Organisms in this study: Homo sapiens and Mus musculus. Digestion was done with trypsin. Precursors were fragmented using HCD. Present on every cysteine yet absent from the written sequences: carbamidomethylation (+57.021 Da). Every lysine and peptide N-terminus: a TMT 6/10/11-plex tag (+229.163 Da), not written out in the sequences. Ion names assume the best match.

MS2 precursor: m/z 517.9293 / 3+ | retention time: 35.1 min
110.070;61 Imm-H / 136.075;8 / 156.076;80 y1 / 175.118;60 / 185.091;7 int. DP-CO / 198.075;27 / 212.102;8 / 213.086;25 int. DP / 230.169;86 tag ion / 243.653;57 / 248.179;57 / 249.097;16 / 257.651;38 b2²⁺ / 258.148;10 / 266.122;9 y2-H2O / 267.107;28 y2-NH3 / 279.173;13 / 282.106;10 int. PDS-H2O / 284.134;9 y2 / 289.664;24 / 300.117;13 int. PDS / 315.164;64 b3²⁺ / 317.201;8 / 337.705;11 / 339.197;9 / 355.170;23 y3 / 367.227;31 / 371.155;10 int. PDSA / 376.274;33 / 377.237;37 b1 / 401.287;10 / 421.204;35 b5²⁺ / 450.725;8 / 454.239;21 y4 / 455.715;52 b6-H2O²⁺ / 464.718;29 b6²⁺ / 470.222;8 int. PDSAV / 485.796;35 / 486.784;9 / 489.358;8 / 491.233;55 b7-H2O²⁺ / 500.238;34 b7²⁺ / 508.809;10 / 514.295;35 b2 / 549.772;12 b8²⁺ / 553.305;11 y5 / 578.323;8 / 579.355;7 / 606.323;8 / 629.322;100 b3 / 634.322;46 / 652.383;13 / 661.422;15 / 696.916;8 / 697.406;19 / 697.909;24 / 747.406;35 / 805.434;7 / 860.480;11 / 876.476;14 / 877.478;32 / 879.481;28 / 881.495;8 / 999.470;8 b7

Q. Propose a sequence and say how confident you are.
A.
1. FHDPDSAVVAQH [99%]

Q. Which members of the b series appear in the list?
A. b1, b2, b3, b5, b6, b7 and b8.

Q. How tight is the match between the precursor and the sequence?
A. The calculated value is m/z 517.9300, and the resulting error is -1.3 ppm.